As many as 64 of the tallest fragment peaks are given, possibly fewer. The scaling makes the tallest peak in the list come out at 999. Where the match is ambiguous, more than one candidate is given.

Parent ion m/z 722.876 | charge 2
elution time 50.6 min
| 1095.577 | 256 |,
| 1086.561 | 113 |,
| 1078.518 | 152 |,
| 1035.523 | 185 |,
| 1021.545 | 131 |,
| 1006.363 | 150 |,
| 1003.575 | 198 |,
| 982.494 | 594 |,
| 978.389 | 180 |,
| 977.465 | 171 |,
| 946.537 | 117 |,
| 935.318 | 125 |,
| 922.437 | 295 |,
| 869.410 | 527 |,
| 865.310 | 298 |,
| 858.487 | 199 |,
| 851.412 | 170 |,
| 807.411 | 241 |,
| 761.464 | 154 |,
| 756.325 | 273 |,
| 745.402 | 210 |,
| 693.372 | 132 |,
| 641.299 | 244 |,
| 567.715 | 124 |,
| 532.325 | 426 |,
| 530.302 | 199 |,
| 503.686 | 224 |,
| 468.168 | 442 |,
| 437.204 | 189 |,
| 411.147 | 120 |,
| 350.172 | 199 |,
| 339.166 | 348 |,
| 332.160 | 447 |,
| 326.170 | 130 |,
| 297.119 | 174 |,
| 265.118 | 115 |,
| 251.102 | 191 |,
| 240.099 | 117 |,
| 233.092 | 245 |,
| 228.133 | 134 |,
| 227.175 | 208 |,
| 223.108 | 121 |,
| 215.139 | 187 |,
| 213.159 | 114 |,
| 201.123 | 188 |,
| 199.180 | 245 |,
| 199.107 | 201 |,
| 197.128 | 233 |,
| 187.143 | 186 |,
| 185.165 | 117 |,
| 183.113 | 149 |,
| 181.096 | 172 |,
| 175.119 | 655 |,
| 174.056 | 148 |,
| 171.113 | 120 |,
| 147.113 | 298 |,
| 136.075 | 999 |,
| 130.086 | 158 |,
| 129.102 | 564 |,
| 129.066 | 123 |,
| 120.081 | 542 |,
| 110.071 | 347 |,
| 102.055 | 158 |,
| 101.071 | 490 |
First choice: YSVIILDEAHER, 99%
Molecular formula: C64H101N17O21
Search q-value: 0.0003
Stretches of unproven order: Y1-S2, E8-E11
Marked peaks:
| 1095.577 | 256 | [y9],
| 1086.561 | 113 | [unassigned],
| 1078.518 | 152 | [unassigned],
| 1035.523 | 185 | [unassigned],
| 1021.545 | 131 | [unassigned],
| 1006.363 | 150 | [unassigned],
| 1003.575 | 198 | [unassigned],
| 982.494 | 594 | [y8],
| 978.389 | 180 | [unassigned],
| 977.465 | 171 | [unassigned],
| 946.537 | 117 | [unassigned],
| 935.318 | 125 | [unassigned],
| 922.437 | 295 | [unassigned],
| 869.410 | 527 | [y7],
| 865.310 | 298 | [unassigned],
| 858.487 | 199 | [unassigned],
| 851.412 | 170 | [unassigned],
| 807.411 | 241 | [unassigned],
| 761.464 | 154 | [unassigned],
| 756.325 | 273 | [y6],
| 745.402 | 210 | [unassigned],
| 693.372 | 132 | [unassigned],
| 641.299 | 244 | [y5],
| 567.715 | 124 | [unassigned],
| 532.325 | 426 | [unassigned],
| 530.302 | 199 | [unassigned],
| 503.686 | 224 | [unassigned],
| 468.168 | 442 | [unassigned],
| 437.204 | 189 | [unassigned],
| 411.147 | 120 | [unassigned],
| 350.172 | 199 | [b3],
| 339.166 | 348 | [unassigned],
| 332.160 | 447 | [b3-H2O],
| 326.170 | 130 | [unassigned],
| 297.119 | 174 | [unassigned],
| 265.118 | 115 | [unassigned],
| 251.102 | 191 | [b2],
| 240.099 | 117 | [unassigned],
| 233.092 | 245 | [b2-H2O],
| 228.133 | 134 | [unassigned],
| 227.175 | 208 | [unassigned],
| 223.108 | 121 | [a2],
| 215.139 | 187 | [unassigned],
| 213.159 | 114 | [unassigned],
| 201.123 | 188 | [unassigned],
| 199.180 | 245 | [unassigned],
| 199.107 | 201 | [unassigned],
| 197.128 | 233 | [unassigned],
| 187.143 | 186 | [unassigned],
| 185.165 | 117 | [unassigned],
| 183.113 | 149 | [unassigned],
| 181.096 | 172 | [unassigned],
| 175.119 | 655 | [y1],
| 174.056 | 148 | [unassigned],
| 171.113 | 120 | [unassigned],
| 147.113 | 298 | [unassigned],
| 136.075 | 999 | [Y immonium],
| 130.086 | 158 | [unassigned],
| 129.102 | 564 | [unassigned],
| 129.066 | 123 | [unassigned],
| 120.081 | 542 | [unassigned],
| 110.071 | 347 | [H immonium],
| 102.055 | 158 | [E immonium],
| 101.071 | 490 | [unassigned]

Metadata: Sample: Drosophila melanogaster. Peptides were produced with trypsin as the protease. Data were collected with HCD fragmentation on Q Exactive.